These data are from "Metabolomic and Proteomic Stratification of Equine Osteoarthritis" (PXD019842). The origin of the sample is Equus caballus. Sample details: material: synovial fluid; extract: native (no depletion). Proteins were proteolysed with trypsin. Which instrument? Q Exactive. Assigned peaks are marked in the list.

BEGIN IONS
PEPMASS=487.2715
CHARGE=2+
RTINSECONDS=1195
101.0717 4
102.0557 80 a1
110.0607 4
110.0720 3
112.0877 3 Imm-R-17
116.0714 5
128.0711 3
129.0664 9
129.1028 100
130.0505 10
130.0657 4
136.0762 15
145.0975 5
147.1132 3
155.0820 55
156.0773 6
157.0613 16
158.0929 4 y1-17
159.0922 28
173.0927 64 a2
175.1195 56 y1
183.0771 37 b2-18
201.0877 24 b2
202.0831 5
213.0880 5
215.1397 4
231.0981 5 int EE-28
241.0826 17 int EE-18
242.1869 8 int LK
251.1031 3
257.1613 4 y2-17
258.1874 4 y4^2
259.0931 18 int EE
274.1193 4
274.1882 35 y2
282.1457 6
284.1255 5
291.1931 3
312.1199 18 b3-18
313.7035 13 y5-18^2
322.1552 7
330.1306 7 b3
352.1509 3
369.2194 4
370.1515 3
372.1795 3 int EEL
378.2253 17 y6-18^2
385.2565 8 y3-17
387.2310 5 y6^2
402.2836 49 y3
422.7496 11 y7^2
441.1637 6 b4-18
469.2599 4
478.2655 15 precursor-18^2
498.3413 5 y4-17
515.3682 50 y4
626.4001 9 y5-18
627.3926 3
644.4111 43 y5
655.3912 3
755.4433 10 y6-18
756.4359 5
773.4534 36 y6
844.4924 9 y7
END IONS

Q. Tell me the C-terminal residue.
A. Arginine, R.

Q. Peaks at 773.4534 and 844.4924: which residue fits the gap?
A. The interval measures 71.0390 and matches alanine (A), residue mass 71.0371.

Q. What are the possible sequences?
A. EAEELKVR
Probability: 99%

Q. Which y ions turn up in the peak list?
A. y1, y2, y3, y4, y5, y6 and y7.